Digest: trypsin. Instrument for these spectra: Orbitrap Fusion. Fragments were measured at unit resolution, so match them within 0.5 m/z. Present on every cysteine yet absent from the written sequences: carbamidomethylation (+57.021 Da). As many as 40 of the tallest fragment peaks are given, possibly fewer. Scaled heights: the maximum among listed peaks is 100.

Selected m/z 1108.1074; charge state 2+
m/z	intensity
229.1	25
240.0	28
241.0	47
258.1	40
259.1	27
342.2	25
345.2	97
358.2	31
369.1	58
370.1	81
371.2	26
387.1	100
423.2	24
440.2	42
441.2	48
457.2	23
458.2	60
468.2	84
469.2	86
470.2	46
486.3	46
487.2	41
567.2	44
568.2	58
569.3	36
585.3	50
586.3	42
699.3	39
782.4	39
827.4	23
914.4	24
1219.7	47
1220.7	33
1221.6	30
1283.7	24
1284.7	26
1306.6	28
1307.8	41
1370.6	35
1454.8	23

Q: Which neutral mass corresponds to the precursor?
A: 2214.200 Da. Working: subtract the proton mass 1.00728 from the m/z, then multiply by 2.

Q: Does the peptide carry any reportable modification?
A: Yes, specifically oxidation on M13.

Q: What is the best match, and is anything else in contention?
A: QEEVVLFSPNLLM(ox)LQLPTK - secure

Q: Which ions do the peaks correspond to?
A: 240.0 is b(2)-H2O, 241.0 is b(2)-NH3, 258.1 is b(2), 345.2 is y(3), 369.1 is b(3)-H2O, 370.1 is b(3)-NH3, 371.2 is b(3)-NH3 iso1, 387.1 is b(3), 458.2 is y(4), 468.2 is b(4)-H2O, 469.2 is b(4)-NH3, 486.3 is b(4), 567.2 is b(5)-H2O, 568.2 is b(5)-NH3, 585.3 is b(5), 699.3 is y(6), 827.4 is b(7)-H2O, 914.4 is b(8)-H2O, 1283.7 is y(11), 1370.6 is y(12)